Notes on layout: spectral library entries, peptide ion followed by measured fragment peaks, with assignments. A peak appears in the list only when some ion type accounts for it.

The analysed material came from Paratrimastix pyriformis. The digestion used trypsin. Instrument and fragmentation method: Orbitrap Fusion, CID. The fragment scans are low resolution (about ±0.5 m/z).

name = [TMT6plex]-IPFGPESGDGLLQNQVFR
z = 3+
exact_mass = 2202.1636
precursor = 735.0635
322.3[29] = y2
343.3[55] = b1
421.2[20] = y3
422.1[8] = y3 13C
452.9[12] = y7(2+)
549.3[11] = y4
587.2[23] = b3
588.4[6] = b3 13C
594.0[35] = b10(2+)
641.6[12] = b11-H2O(2+)
644.4[34] = b4
645.5[6] = b4 13C
650.1[30] = b11(2+)
663.3[40] = y5
664.4[19] = y5 13C
667.6[9] = y12(2+)
707.2[36] = b12(2+)
723.6[18] = b5-H2O or y13-NH3(2+)
771.1[7] = b13(2+)
774.3[7] = y6-NH3
791.4[55] = y6
792.5[25] = y6 13C
828.1[17] = b14(2+)
870.4[15] = b6
887.6[8] = y7-NH3
892.2[32] = b15(2+)
904.6[41] = y7
905.6[20] = y7 13C
931.4[9] = y17(2+)
932.7[12] = b16-H2O(2+)
941.9[100] = b16(2+)
957.5[15] = b7
958.4[6] = b7 13C
1015.3[21] = b17(2+)
1186.7[14] = b10
1187.9[11] = b10 13C
1299.8[9] = b11
1300.9[9] = b11 13C
Estimated probability: 0.99

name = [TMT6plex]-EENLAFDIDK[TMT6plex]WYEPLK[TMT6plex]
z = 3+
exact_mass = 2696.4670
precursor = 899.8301
376.3[9] = y1
488.3[8] = b2
586.4[37] = y3
587.4[12] = y3 13C
602.3[6] = b3
711.7[100] = y7(2+)
715.4[16] = y4 or b4
768.9[5] = y8(2+)
786.3[8] = b5
817.9[14] = b10(2+)
825.7[43] = y9(2+)
878.4[13] = y5
883.2[5] = y10(2+)
910.5[8] = b11(2+)
933.5[8] = b6
992.3[32] = y12(2+) or b12(2+)
1048.4[33] = b7 or y13(2+)
1056.4[18] = b13(2+)
1064.7[10] = y6
1065.7[4] = y6 13C
1105.9[12] = y14(2+)
1276.8[25] = b9
1277.9[20] = b9 13C
Estimated probability: 0.99

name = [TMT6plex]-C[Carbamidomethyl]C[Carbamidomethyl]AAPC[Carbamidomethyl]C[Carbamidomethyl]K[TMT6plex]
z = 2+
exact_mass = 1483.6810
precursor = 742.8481
362.3[6] = a1
376.4[7] = y1
390.2[13] = b1
522.2[7] = a2
536.4[8] = y2
550.3[14] = b2
551.2[2] = b2 13C
593.3[9] = a3
621.2[36] = b3
622.2[2] = b3 13C
692.3[74] = b4
693.4[7] = b4 13C
696.3[5] = y3
734.1[10] = precursor-H2O(2+)
793.4[100] = y4
864.5[27] = y5
935.5[17] = y6
949.4[2] = b6
1095.6[20] = y7
1096.7[2] = y7 13C
1109.5[5] = b7
Estimated probability: 0.99

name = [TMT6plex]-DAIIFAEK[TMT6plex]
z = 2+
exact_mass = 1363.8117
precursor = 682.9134
345.2[34] = b1
376.3[40] = y1
377.3[2] = y1 13C
388.2[13] = a2
416.3[49] = b2
417.1[3] = b2 13C
487.4[2] = y2-H2O
501.4[17] = a3
505.4[28] = y2
506.3[2] = y2 13C
529.3[97] = b3
530.4[7] = b3 13C
576.3[45] = y3
577.4[3] = y3 13C
614.4[5] = a4
642.4[72] = b4
643.5[4] = b4 13C
673.9[24] = precursor-H2O(2+)
723.5[100] = y4
789.5[36] = b5
790.5[2] = b5 13C
836.7[96] = y5
860.5[25] = b6
949.6[31] = y6
989.7[30] = b7
1020.9[38] = y7
Estimated probability: 0.99